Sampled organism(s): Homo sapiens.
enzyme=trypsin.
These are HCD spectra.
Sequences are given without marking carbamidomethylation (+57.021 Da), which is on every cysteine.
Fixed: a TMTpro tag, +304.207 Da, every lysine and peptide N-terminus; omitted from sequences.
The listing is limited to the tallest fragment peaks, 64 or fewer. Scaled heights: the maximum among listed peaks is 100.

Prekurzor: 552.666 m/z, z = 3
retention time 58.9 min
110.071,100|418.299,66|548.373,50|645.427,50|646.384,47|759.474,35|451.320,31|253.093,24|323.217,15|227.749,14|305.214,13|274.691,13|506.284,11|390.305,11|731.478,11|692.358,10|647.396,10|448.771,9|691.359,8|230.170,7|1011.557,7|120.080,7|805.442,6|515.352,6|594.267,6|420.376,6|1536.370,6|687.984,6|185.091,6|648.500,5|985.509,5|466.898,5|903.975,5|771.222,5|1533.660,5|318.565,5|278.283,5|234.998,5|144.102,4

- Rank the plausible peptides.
  LPMLHDPPK, 0.99

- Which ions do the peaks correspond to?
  {"y1": 451.320, "y2": 548.373, "y2++": 274.691, "y3": 645.427, "y3++": 323.217, "b1": 418.299, "b2": 515.352, "b4": 759.474, "b5++": 448.771, "b6": 1011.557, "b6++": 506.284, "a1": 390.305, "a4": 731.478, "internal HD": 253.093, "internal PMLHD": 594.267, "imm. H": 110.071, "whole tag": 305.214}

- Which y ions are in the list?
  y1, y2 and y3.